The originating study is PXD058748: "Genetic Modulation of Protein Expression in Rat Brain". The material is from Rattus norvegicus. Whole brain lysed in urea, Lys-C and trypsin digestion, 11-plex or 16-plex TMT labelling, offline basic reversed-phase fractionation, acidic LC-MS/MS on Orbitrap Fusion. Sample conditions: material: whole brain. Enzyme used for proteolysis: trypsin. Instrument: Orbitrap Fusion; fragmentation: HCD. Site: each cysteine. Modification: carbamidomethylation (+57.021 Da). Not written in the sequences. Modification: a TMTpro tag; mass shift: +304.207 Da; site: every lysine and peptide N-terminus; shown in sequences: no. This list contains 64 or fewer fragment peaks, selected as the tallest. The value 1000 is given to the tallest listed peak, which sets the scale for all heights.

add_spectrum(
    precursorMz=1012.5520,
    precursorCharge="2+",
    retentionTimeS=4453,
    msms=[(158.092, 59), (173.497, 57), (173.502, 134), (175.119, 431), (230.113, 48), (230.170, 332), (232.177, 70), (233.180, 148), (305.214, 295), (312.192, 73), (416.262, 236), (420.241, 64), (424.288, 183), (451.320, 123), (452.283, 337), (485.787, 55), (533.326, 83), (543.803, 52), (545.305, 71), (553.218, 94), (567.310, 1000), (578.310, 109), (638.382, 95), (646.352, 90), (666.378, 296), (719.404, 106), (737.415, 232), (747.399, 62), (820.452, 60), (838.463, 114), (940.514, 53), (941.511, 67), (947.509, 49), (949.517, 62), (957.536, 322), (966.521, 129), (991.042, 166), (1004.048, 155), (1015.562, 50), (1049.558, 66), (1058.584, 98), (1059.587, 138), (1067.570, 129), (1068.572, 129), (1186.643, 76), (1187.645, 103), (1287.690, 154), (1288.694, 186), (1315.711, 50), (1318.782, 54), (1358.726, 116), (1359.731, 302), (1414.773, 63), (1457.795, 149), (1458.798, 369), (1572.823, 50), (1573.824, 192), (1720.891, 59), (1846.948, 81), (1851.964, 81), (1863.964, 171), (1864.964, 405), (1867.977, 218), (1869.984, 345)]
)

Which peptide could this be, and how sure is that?
FDVATQTPLTTEQLR (prob. 99%)

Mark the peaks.
m/z 158.092: y(1)-NH3
m/z 175.119: y(1)
m/z 230.113: internal TQ
m/z 305.214: cleaved tag
m/z 312.192: internal TPL
m/z 416.262: y(3)
m/z 424.288: a(1)
m/z 452.283: b(1)
m/z 545.305: y(4)
m/z 567.310: b(2)
m/z 638.382: a(3)
m/z 646.352: y(5)
m/z 666.378: b(3)
m/z 719.404: b(4)-H2O
m/z 737.415: b(4)
m/z 747.399: y(6)
m/z 820.452: b(5)-H2O
m/z 838.463: b(5)
m/z 940.514: y(8)-NH3
m/z 957.536: y(8)
m/z 966.521: b(6)
m/z 1004.048: prec-NH3^2
m/z 1049.558: b(7)-H2O
m/z 1058.584: y(9)
m/z 1067.570: b(7)
m/z 1068.572: b(7)+i
m/z 1186.643: y(10)
m/z 1187.645: y(10)+i
m/z 1287.690: y(11)
m/z 1288.694: y(11)+i
m/z 1358.726: y(12)
m/z 1457.795: y(13)
m/z 1572.823: y(14)

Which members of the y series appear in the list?
y1, y3, y4, y5, y6, y8, y9, y10, y11, y12, y13 and y14.

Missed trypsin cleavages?
No, none.